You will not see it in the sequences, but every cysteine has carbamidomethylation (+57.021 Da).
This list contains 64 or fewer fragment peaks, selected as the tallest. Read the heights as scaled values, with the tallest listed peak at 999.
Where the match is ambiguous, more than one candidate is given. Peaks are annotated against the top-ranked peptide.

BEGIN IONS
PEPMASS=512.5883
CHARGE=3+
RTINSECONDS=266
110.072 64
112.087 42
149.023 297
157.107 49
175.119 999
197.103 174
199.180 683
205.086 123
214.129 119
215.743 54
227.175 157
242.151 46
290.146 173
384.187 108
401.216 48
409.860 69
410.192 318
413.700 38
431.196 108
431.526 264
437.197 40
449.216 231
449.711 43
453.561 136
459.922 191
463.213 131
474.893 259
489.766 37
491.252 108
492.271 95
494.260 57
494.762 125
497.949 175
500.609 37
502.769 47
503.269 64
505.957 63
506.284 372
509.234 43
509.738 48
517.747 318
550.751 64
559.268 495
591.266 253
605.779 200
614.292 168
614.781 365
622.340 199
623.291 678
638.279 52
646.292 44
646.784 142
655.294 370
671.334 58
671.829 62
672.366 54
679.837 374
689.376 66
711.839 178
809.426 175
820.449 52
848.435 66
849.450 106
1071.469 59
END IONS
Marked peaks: 175.119 y1 +R, 290.146 y2 +D, 413.700 y6²⁺, 449.216 y7²⁺ +A, 517.747 y8²⁺ +H, 591.266 y9²⁺ +M[+15.9949], 655.294 y10²⁺ +Q, 437.197 y10³⁺, 711.839 y11²⁺ +L, 474.893 y11³⁺, 227.175 b2 +IL, 157.107 y1-H2O, 509.234 y8-NH3²⁺, 559.268 y9-CH4SO²⁺, 623.291 y10-CH4SO²⁺, 646.292 y10-H2O²⁺, 646.784 y10-NH3²⁺, 679.837 y11-CH4SO²⁺, 199.180 a2, 491.252 prec-CH4SO³⁺, 110.072 imm. H, 112.087 imm. R-NH3, 509.738 y8-NH3²⁺+i
Ranking: {"ILQM[+15.9949]HANHREDR": "99%"}
Chemical formula: C62H102N24O20S | Theoretical neutral mass: 1534.7423 Da | Precursor mass error: +0.5 ppm | Backbone bonds with an ion: 8 of 11 | Protein's organism: Frankia alni | Measured neutral mass: 1534.743 Da
Probable second peptide in the scan: GRHTAVPER/2 at m/z 511.78, with 214.129 b2, 401.216 y3, 622.340 b6, 672.366 y6, 809.426 y7, 848.435 b8

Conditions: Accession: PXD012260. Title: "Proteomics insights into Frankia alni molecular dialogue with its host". Species of origin: Frankia alni ACN14a. Digest: trypsin. The instrument was Q Exactive.